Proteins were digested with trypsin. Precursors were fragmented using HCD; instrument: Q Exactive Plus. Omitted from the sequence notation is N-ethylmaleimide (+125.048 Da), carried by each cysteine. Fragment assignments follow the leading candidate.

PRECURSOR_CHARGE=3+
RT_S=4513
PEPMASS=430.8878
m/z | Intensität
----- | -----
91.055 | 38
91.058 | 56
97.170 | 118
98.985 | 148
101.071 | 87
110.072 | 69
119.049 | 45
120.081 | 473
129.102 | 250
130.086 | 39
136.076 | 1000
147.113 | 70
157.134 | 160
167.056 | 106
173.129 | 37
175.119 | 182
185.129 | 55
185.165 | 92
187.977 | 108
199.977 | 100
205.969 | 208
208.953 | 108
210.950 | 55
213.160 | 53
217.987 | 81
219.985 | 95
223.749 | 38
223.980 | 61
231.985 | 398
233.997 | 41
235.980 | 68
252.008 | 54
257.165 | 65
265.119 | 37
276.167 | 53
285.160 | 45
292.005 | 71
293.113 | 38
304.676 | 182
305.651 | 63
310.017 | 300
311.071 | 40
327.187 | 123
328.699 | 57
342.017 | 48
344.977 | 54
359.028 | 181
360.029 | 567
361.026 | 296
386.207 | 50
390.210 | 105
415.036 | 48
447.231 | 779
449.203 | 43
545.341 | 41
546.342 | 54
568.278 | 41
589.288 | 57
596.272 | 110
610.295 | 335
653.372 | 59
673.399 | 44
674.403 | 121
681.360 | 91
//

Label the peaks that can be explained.
175.119 [y1 +R]; 276.167 [y2 +T]; 390.210 [y3 +N]; 447.231 [y4 +G]; 610.295 [y5 +Y]; 305.651 [y5++]; 589.288 [y9++]; 681.360 [b5]; 568.278 [int. KEYF]; 120.081 [immonium F]; 136.076 [immonium Y]

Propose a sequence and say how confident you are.
IKEYFYGNTR
Assignment confidence: confident, 99%

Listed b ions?
b5.

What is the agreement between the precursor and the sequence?
With a calculated m/z of 430.8874, the error comes to +0.9 ppm.

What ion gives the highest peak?
The peak at m/z 136.076 is the ion immonium Y, which here means the immonium ion of tyrosine.

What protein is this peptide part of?
Protein CLP1 homolog (cbc, Q7K284), residues 296 to 305.